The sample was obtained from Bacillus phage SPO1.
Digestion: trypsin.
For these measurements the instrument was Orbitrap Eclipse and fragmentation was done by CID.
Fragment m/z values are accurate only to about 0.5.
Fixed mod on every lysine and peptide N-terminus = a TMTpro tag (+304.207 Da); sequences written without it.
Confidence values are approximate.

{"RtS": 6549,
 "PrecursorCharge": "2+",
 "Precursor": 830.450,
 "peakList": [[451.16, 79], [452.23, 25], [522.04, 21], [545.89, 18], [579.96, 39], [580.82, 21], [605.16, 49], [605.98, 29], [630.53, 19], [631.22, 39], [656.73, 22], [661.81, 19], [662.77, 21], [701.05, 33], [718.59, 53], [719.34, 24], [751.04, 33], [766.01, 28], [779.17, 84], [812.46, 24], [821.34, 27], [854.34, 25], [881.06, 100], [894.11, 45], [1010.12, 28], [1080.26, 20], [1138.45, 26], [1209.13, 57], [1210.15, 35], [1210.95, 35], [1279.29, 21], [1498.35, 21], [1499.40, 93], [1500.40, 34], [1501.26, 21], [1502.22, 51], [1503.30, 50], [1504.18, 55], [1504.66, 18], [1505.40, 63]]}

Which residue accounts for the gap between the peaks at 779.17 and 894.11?
Gap: 114.94 | Match: aspartate (D) | Residue mass: 115.03

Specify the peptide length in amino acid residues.
It contains 8 residues.

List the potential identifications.
FQWDEQAK
Est. probability: 0.99

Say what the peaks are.
451.16	y1
452.23	y1 iso1
522.04	y2
579.96	b2
766.01	b3
779.17	y4
821.34	parent-H2O(2+)
881.06	b4
894.11	y5
1010.12	b5
1080.26	y6
1209.13	b7
1210.15	b7 iso1

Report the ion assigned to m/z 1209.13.
That peak, m/z 1209.13, is b7: the first 7 residues (FQWDEQA), charge 1+.